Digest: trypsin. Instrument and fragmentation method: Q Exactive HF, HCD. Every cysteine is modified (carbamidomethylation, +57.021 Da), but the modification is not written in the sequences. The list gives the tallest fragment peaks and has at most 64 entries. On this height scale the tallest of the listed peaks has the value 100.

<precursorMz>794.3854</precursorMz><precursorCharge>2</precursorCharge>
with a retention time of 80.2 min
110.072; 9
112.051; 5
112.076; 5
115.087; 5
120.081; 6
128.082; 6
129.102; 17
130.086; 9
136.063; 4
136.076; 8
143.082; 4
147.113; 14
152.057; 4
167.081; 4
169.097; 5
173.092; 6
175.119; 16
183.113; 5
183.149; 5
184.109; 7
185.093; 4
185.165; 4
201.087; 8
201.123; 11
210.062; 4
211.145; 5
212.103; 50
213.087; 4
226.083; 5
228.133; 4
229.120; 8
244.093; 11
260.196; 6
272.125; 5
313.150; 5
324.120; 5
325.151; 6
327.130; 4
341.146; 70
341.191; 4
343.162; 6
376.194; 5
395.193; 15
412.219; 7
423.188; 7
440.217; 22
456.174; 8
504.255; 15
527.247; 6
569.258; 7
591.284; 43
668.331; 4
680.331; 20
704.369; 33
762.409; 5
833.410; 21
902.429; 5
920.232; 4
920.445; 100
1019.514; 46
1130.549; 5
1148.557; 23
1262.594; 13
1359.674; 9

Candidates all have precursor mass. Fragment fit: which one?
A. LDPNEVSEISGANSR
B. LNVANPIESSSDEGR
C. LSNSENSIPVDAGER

The answer is A. Looking at matched b and y ions, we get 16 for A, 2 for B and 2 for C.

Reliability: 0.99
Fragment annotation: 175.119 (y1), 184.109 (internal PN-CO), 185.093 (internal DP-CO), 201.123 (a2), 212.103 (internal PN), 213.087 (internal DP), 226.083 (internal NE-H2O), 229.120 (b2), 244.093 (internal NE), 325.151 (internal NEV-H2O), 327.130 (internal DPN), 341.146 (internal PNE), 343.162 (internal NEV), 376.194 (y3), 412.219 (a4), 423.188 (b4-NH3), 440.217 (b4), 456.174 (internal DPNE), 504.255 (y5), 527.247 (internal PNEVS), 569.258 (b5), 591.284 (y6), 668.331 (b6), 680.331 (y13²⁺), 704.369 (y7), 833.410 (y8), 902.429 (y9-H2O), 920.445 (y9), 1019.514 (y10), 1130.549 (y11-H2O), 1148.557 (y11), 1262.594 (y12), 1359.674 (y13)